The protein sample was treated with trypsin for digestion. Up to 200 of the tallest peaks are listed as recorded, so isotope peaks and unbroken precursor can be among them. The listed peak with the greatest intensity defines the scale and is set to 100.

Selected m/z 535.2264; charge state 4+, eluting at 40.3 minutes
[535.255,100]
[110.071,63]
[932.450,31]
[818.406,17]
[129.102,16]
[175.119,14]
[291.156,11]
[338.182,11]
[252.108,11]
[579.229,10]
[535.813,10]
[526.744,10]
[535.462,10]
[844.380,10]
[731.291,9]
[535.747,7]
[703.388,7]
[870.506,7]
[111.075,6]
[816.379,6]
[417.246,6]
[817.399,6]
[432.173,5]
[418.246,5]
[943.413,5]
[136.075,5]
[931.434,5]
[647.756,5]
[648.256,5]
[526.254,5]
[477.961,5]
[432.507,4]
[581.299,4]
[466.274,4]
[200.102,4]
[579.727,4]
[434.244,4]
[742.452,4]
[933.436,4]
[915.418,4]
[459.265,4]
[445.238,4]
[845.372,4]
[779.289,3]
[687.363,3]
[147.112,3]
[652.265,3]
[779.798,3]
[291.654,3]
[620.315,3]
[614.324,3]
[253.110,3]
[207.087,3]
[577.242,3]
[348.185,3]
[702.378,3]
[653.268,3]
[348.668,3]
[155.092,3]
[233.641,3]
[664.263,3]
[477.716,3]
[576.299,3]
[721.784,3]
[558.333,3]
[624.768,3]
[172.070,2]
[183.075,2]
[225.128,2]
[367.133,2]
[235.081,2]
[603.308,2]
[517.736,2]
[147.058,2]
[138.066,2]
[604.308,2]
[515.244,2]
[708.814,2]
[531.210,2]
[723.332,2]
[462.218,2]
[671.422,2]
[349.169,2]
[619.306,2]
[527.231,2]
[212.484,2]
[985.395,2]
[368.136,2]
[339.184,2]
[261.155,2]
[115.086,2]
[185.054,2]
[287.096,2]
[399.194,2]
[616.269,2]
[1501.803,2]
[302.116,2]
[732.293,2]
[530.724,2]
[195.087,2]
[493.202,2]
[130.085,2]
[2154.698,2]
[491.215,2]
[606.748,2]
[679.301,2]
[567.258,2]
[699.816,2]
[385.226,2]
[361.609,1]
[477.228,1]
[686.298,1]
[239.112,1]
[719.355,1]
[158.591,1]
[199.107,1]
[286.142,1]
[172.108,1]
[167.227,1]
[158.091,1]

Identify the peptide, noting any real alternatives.
DDDRTAGIHGDC(pam)DDDKYR
Conf.: 90%

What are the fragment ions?
y1 at 175.119 | y2 at 338.182 | y3 at 466.274 | y3++ at 233.641 | y4 at 581.299 | y4++ at 291.156 | y5++ at 348.668 | y7 at 985.395 | y7++ at 493.202 | y9++ at 579.229 | y10++ at 647.756 | y10+++ at 432.173 | b5++ at 302.116 | b7 at 731.291 | b8 at 844.380 | b9++ at 491.215 | b11++ at 577.242 | b12++ at 664.263 | b13++ at 721.784 | b14++ at 779.289 | y1-NH3 at 158.091 | y3-NH3++ at 225.128 | y5-NH3 at 679.301 | a8 at 816.379 | p-H2O++++ at 530.724 | Imm-H at 110.071 | Imm-Y at 136.075 | Imm-H isotope at 111.075 | y2 isotope at 339.184 | y5++ isotope at 349.169 | y10+++ isotope at 432.507 | y9++ isotope at 579.727 | y10++ isotope at 648.256 | b7 isotope at 732.293